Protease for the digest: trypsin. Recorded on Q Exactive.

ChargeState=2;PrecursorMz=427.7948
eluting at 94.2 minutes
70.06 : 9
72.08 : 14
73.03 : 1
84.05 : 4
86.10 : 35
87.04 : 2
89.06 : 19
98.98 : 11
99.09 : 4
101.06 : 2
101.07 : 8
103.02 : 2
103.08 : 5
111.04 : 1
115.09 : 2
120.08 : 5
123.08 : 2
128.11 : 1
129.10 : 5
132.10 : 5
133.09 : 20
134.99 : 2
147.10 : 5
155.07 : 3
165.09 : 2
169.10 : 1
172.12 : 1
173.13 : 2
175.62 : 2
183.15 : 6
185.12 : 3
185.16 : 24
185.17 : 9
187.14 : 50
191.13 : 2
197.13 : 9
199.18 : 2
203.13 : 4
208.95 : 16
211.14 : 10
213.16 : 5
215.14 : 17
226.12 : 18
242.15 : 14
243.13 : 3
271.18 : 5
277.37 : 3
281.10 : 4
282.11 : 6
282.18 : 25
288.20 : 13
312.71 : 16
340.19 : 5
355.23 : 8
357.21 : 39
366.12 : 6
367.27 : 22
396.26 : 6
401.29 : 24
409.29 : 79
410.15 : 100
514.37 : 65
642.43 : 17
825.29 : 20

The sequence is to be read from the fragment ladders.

The precursor appears at m/z 427.7948 with charge 2+; its neutral mass is 853.575 Da.

y series | from C-terminus | start H2O + H+ (19.018):
y1 132.10: +113.08 = L/I
y2 288.20: +156.10 = R
y3 401.29: +113.09 = L/I
y4 514.37: +113.08 = L/I
y5 642.43: +128.06 = Q
The last y ion falls 212.15 short of MH+, which corresponds to perhaps L/I + V (order unknown)

Partial sequence: (212.15 Da)QLLRL. L is written for L/I.

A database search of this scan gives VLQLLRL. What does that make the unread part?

Gap 212.15 -> VL (212.152)
The whole peptide comes to 853.575 Da, against 853.575 measured.

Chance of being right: 0.95
Identified fragments: imm V 72.08, imm Q-NH3 84.05, imm L/I 86.10, imm Q 101.07, y_1 132.10, a_2 185.16, b_2 213.16, y_2-NH3 271.18, y_2 288.20, int LQL 355.23, y_3 401.29, y_4 514.37, y_5 642.43